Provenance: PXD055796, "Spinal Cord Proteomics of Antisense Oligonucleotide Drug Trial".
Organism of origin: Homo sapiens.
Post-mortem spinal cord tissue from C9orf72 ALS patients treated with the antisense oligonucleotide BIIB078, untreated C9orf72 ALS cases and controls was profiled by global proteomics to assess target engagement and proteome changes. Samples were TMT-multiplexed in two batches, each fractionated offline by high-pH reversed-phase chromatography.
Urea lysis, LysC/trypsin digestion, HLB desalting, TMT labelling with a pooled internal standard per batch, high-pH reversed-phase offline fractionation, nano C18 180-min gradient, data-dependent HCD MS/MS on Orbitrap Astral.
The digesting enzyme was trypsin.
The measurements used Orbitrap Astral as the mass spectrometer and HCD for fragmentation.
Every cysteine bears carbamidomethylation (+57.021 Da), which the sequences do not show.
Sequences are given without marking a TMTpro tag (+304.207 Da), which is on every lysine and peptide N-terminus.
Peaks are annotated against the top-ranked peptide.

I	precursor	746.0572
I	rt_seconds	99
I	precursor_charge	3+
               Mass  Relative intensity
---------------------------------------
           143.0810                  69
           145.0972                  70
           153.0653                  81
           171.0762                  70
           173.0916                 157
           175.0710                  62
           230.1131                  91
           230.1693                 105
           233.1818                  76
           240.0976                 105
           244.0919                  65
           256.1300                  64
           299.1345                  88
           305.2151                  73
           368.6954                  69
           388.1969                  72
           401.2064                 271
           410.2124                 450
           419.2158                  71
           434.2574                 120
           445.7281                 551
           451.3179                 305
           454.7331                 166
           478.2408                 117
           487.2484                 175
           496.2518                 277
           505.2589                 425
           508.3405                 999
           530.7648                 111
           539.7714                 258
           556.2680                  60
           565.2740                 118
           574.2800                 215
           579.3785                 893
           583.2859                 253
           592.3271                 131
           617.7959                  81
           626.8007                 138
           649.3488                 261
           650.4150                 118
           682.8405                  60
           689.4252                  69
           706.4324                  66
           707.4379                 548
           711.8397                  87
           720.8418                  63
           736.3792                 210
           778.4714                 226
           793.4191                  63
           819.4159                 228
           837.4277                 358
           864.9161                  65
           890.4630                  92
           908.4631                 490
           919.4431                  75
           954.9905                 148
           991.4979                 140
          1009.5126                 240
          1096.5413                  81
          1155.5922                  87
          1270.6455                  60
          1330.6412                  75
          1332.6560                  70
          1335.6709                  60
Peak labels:
451.3179,y_1 +K
508.3405,y_2 +G
579.3785,y_3 +A
650.4150,y_4 +A
707.4379,y_5 +G
778.4714,y_6 +A
434.2574,b_1 +E
592.3271,b_3 +GT
649.3488,b_4 +G
736.3792,b_5 +S
837.4277,b_6 +T
908.4631,b_7 +A
1009.5126,b_8 +T
1096.5413,b_9 +S
819.4159,b_6-H2O
991.4979,b_8-H2O
143.0810,int. AA
145.0972,int. TA-CO
173.0916,int. TA
175.0710,int. SS
230.1131,int. TAG
305.2151,cleaved tag
ID: EGTGSTATSSSSTAGAAGK - high, 99%
Modified residues: only the fixed ones | Elemental formula: C78[13C]14H156N22[15N]4O37 | Precursor mass error: +1.0 ppm | Share of listed intensity explained: 51% | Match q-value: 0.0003 | Protein's organism: Homo sapiens | Precursor neutral mass: 2235.150 Da